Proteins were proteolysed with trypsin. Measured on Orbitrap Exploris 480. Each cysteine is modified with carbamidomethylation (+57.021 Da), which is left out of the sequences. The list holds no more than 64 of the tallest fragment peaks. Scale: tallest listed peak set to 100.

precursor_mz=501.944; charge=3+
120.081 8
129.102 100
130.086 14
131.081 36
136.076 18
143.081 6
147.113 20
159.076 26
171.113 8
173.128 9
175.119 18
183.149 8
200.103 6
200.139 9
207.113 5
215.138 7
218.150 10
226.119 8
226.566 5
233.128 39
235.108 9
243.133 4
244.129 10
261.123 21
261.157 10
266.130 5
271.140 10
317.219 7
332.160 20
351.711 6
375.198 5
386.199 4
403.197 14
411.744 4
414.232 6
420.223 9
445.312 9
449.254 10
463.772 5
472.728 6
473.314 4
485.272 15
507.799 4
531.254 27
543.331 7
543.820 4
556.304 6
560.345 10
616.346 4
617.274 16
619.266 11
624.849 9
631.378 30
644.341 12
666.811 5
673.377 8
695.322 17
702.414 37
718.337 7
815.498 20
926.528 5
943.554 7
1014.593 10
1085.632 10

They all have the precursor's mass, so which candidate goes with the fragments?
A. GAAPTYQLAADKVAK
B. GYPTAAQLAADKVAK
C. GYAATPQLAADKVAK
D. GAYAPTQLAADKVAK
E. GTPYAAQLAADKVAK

E, which is GTPYAAQLAADKVAK. Tally of matched b and y ions: 11 for A, 13 for B, 10 for C, 10 for D and 16 for E.

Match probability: 99%
Assignments: y1+ = 147.113, y2+ = 218.150, y3+ = 317.219, y4+ = 445.312, y5+ = 560.345, y6+ = 631.378, y7+ = 702.414, y7++ = 351.711, y8+ = 815.498, y9+ = 943.554, y10+ = 1014.593, y10++ = 507.799, y11+ = 1085.632, y12++ = 624.849, y13++ = 673.377, y13+++ = 449.254, b2+ = 159.076, y1-H2O+ = 129.102, y1-NH3+ = 130.086, y2-H2O+ = 200.139, y9-NH3+ = 926.528, y9-NH3++ = 463.772, a2+ = 131.081, internal AAQ = 271.140, internal PYA = 332.160, internal PYAA = 403.197, internal ADKV = 414.232, internal PYAAQ = 531.254, internal PYAAQL = 644.341, imm. Y = 136.076